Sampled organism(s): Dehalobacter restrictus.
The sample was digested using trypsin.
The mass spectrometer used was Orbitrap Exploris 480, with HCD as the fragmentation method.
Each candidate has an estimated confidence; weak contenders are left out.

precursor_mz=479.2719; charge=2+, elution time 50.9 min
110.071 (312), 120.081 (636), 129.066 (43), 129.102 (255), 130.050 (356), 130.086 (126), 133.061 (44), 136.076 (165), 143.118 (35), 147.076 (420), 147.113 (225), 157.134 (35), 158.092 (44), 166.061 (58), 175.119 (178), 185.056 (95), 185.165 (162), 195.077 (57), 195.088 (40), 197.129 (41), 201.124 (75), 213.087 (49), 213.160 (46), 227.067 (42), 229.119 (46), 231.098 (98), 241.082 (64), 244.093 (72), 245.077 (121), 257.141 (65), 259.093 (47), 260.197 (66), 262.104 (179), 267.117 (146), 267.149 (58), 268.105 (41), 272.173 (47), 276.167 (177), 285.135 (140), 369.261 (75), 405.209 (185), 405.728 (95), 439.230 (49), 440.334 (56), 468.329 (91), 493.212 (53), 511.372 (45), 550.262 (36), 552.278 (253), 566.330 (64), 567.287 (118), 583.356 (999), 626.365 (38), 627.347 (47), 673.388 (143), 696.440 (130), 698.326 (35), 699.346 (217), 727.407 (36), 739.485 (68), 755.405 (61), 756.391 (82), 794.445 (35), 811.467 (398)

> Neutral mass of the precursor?
Result 956.529 Da; calc: (m/z − 1.00728) × 2.

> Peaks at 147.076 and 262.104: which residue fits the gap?
The separation is 115.028, consistent with aspartate (D) at residue mass 115.027.

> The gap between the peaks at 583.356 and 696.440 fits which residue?
The spacing of 113.084 matches leucine or isoleucine (L/I), whose residue mass is 113.084.

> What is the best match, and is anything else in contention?
RVIVDIDQ - 0.99

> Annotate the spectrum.
129.066 y1-H2O; 130.050 y1-NH3; 147.076 y1; 244.093 y2-H2O; 245.077 y2-NH3; 262.104 y2; 369.261 b3; 440.334 a4; 468.329 b4; 566.330 b5-NH3; 583.356 b5; 696.440 b6; 794.445 b7-NH3; 811.467 b7